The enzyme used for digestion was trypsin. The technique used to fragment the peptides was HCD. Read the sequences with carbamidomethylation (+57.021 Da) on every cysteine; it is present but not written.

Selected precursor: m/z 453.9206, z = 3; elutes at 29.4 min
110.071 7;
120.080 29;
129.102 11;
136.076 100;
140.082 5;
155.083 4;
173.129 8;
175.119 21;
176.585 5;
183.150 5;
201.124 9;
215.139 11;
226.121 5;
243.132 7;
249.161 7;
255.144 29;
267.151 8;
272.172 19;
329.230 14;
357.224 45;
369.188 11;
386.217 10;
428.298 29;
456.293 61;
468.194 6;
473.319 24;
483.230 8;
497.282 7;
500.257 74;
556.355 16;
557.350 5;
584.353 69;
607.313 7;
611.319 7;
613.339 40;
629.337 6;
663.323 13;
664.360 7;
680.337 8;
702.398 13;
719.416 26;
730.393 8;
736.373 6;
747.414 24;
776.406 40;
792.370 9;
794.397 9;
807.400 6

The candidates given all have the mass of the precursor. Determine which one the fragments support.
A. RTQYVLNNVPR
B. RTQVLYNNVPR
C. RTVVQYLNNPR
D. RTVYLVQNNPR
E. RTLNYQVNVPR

C; RTVVQYLNNPR. How many b and y ions does each candidate match? 3 for A, 3 for B, 10 for C, 5 for D and 4 for E.

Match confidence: firm, 99%
Peak assignments: 136.076: immonium Y; 173.129: int TV-CO; 175.119: y1; 201.124: int TV; 255.144: y2-NH3; 272.172: y2; 329.230: a3; 357.224: b3; 369.188: y3-NH3; 386.217: y3; 428.298: a4; 456.293: b4; 483.230: y4-NH3; 500.257: y4; 556.355: a5; 584.353: b5; 613.339: y5; 719.416: a6; 730.393: b6-NH3; 747.414: b6; 776.406: y6